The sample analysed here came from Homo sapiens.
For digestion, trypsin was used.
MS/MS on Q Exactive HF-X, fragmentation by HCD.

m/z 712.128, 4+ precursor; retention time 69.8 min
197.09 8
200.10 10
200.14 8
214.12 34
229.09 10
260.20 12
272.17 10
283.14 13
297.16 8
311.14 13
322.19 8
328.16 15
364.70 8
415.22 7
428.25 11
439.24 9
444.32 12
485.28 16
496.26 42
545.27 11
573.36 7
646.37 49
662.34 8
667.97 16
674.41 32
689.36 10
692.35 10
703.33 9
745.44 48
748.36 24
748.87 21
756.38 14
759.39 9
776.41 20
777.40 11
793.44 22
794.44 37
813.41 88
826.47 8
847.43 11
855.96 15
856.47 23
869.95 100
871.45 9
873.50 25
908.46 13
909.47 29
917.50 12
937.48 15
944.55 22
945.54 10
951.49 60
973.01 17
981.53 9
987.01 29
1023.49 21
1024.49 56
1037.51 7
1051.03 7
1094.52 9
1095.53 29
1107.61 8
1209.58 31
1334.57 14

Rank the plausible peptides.
RGGPAGPYQQSQRLELYAQATEALLK (0.99)

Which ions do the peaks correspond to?
260.20 is y2, 444.32 is y4, 573.36 is y5, 674.41 is y6, 745.44 is y7, 873.50 is y8, 944.55 is y9, 1107.61 is y10, 917.50 is y16^2, 981.53 is y17^2, 439.24 is b5, 496.26 is b6, 297.16 is b7^2, 756.38 is b8, 692.35 is b13^2, 813.41 is b15^2, 869.95 is b16^2, 951.49 is b17^2, 987.01 is b18^2, 1051.03 is b19^2, 856.47 is y8-NH3, 428.25 is y8-H2O^2, 973.01 is y17-NH3^2, 1209.58 is b12-H2O, 200.10 is int AQ, 415.22 is int TEAL, 485.28 is int SQRL
Apparently also in the isolation window: VNNADDFPNLFR, charge 2, m/z 711.34; its peaks: 214.12 is b2, 322.19 is y2, 328.16 is b3, 646.37 is y5, 908.46 is y7, 1023.49 is y8, 1094.52 is y9